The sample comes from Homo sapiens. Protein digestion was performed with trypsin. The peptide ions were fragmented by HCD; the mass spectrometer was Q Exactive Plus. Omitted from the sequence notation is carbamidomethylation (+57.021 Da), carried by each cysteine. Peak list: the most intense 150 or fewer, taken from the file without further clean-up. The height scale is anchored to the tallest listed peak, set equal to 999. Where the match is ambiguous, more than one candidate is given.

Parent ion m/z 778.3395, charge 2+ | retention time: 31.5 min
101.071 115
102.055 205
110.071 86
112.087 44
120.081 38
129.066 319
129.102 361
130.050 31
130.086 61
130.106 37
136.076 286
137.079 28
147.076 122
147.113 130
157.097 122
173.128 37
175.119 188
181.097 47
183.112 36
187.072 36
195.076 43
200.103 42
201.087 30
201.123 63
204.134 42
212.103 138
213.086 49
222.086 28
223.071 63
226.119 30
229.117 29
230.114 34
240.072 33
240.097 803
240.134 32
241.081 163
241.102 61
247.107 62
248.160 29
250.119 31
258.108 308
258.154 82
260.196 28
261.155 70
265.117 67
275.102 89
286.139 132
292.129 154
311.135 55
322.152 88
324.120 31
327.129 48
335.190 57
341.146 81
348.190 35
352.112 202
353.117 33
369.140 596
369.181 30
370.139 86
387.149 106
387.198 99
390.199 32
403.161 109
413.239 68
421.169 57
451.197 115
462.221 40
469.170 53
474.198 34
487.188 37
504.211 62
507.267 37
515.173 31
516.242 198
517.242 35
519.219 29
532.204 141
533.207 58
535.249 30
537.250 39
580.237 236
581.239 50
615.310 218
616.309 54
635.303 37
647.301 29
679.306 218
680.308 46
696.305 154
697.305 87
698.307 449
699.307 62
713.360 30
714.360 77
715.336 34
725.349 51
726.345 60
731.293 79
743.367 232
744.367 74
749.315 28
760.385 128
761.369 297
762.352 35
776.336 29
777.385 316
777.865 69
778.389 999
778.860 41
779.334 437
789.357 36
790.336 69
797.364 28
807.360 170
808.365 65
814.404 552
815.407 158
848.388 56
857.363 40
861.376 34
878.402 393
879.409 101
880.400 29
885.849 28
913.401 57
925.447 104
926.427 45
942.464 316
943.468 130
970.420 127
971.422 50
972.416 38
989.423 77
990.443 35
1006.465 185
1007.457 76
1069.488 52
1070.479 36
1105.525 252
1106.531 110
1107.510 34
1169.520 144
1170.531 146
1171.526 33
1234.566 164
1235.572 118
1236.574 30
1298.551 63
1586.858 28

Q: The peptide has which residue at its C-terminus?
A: The residue is arginine (R).

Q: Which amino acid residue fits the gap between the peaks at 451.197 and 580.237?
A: Measured gap 129.040 versus residue mass 129.043: a match to glutamate (E).

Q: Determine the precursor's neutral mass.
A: From (m/z − 1.00728) × 2 we get 1554.664 Da.

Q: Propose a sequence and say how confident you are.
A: EQEYQAQVEEM[Oxidation]R (99%)

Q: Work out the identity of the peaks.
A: 101.071 is imm. Q, 102.055 is a1, 112.087 is imm. R-NH3, 136.076 is imm. Y, 137.079 is imm. Y M+1, 175.119 is y1, 230.114 is a2, 240.097 is b2-H2O, 241.081 is b2-NH3, 241.102 is b2-H2O M+1, 258.108 is b2, 258.154 is y2-CH4SO, 322.152 is y2, 369.140 is b3-H2O, 387.149 is b3, 387.198 is y3-CH4SO, 403.161 is int. QEY-H2O, 421.169 is int. QEY, 451.197 is y3, 516.242 is y4-CH4SO, 517.242 is y4-CH4SO M+1, 532.204 is b4-H2O, 533.207 is b4-H2O M+1, 580.237 is y4, 581.239 is y4 M+1, 615.310 is y5-CH4SO, 616.309 is y5-CH4SO M+1, 679.306 is y5, 680.308 is y5 M+1, 731.293 is b6-H2O, 743.367 is y6-CH4SO, 744.367 is y6-CH4SO M+1, 749.315 is b6, 789.357 is y6-H2O, 790.336 is y6-NH3, 807.360 is y6, 808.365 is y6 M+1, 814.404 is y7-CH4SO, 815.407 is y7-CH4SO M+1, 861.376 is y7-NH3, 878.402 is y7, 879.409 is y7 M+1, 942.464 is y8-CH4SO, 943.468 is y8-CH4SO M+1, 989.423 is y8-NH3, 1006.465 is y8, 1105.525 is y9-CH4SO, 1106.531 is y9-CH4SO M+1, 1169.520 is y9, 1170.531 is y9 M+1, 1171.526 is y9 M+2, 1234.566 is y10-CH4SO, 1235.572 is y10-CH4SO M+1, 1236.574 is y10-CH4SO M+2, 1298.551 is y10

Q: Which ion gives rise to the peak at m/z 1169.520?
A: m/z 1169.520 is assigned as y9, that is, the last 9 residues (YQAQVEEMR), charge 1+.

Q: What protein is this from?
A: Citron Rho-interacting kinase (CIT, O14578), residues 554 to 565.

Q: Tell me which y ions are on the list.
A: y1, y2, y3, y4, y5, y6, y7, y8, y9 and y10.

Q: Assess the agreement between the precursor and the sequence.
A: Calculated m/z 778.3383 implies an error of +1.5 ppm.